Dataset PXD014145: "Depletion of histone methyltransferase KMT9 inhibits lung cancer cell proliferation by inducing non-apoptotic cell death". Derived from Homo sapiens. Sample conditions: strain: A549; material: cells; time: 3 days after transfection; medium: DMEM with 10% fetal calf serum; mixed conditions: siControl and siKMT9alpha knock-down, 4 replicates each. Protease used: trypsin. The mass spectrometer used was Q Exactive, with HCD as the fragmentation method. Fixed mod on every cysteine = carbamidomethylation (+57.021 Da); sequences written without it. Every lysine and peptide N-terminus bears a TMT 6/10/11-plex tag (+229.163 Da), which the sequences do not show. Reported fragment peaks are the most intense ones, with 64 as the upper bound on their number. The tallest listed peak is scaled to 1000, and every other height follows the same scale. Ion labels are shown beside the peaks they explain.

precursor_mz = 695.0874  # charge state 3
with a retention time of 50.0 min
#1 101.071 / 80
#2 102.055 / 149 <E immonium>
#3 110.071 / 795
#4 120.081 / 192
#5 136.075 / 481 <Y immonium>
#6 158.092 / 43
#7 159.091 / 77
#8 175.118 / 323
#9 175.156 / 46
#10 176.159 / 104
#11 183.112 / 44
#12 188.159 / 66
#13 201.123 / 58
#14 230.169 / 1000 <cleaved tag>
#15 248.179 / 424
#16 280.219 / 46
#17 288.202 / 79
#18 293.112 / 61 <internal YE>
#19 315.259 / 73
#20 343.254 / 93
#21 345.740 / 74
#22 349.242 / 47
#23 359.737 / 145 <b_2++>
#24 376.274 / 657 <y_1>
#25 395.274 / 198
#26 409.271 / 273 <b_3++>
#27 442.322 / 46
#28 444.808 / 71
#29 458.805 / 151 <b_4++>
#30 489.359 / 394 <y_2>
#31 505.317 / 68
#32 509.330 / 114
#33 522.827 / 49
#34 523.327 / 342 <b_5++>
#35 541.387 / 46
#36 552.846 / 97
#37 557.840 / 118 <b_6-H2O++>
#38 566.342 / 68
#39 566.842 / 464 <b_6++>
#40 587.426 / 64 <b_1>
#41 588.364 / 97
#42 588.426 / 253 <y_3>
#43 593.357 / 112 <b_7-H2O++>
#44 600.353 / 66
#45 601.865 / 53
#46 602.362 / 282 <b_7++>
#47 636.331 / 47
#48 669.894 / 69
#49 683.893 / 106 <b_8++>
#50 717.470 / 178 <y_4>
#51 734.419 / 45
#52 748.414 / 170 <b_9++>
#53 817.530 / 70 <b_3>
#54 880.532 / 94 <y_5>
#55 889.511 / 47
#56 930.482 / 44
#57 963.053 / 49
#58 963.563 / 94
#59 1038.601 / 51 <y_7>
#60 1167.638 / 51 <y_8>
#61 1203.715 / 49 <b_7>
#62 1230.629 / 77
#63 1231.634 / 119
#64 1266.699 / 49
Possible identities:
- KMVVESAYEVIK | firm, 99%
Molecular formula: C87[13C]12H166N17[15N]3O25S
Theoretical neutral mass: 2082.2367 Da
Share of listed intensity explained: 57%
Backbone bonds with an ion: 11 of 11
Protein: L-lactate dehydrogenase B chain (LDHB, P07195)
Organism: Homo sapiens